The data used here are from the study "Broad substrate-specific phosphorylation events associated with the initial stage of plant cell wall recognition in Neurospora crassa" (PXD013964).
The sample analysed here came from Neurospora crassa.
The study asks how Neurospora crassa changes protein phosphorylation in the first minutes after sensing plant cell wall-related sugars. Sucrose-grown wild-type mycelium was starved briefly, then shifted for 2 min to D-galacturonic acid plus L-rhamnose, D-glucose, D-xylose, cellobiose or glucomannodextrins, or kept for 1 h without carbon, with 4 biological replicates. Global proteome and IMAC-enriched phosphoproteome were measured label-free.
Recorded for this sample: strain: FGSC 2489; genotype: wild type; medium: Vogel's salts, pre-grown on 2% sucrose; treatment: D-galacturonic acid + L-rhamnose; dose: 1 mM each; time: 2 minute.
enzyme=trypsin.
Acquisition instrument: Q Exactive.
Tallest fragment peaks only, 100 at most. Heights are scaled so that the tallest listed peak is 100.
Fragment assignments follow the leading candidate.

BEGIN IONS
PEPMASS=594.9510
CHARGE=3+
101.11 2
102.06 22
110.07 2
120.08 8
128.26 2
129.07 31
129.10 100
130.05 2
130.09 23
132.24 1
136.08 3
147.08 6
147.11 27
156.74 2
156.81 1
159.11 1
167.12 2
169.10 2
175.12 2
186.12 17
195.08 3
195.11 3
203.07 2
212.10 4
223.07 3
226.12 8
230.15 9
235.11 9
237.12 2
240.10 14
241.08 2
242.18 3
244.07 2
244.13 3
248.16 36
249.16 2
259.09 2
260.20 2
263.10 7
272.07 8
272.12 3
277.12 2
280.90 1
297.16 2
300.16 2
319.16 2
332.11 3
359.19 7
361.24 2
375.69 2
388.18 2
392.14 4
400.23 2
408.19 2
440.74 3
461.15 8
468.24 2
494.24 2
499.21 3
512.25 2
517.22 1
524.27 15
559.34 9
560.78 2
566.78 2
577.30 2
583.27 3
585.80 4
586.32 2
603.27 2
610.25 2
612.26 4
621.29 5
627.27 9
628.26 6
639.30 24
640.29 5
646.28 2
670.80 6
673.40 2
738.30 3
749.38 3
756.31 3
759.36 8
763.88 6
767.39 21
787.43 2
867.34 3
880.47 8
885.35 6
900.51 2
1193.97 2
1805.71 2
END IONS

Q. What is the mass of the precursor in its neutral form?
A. It comes to 1781.831 Da, via (m/z − 1.00728) × 3.

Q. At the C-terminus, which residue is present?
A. Lysine, written K.

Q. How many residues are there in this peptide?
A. 15 residues.

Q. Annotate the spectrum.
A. y1-H2O (129.10) | y2 (248.16) | y1 (147.11) | y5 (639.30) | y1-NH3 (130.09) | a1 (102.06) | y6 (767.39) | internal GK (186.12) | y4 (524.27) | b2-H2O (240.10) | b6-H2O (627.27) | y2-H2O (230.15) | internal DF-CO (235.11) | immonium F (120.08) | internal SDEE (461.15) | internal DF (263.10) | y3-H2O (359.19) | b6-NH3 (628.26) | y5-H2O (621.29) | internal DFE (392.14) | internal SDE (332.11) | y7++ (440.74) | b7-H2O (756.31) | y6-H2O (749.38) | internal IK (242.18) | internal KD (244.13) | y9-H2O++ (560.78) | internal EE (259.09) | b5-H2O (512.25) | internal GKSD (388.18) | internal SD (203.07) | b2-NH3 (241.08) | y6-NH3++ (375.69) | internal FE (277.12) | immonium K (101.11)

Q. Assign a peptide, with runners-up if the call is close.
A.
* EQGKSDEEIKDFETK (confidence 99%)

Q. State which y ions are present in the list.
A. y1, y2, y4, y5, y6 and y7.

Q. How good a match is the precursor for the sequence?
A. Calculated m/z 594.9513 implies an error of -0.4 ppm.

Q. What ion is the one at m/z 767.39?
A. The identity of the m/z 767.39 peak is y6: the last 6 residues (KDFETK), charge 1+.

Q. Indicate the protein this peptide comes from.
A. Translationally-controlled tumor protein homolog (NCU06464, Q7RYV5), residues 100 to 114.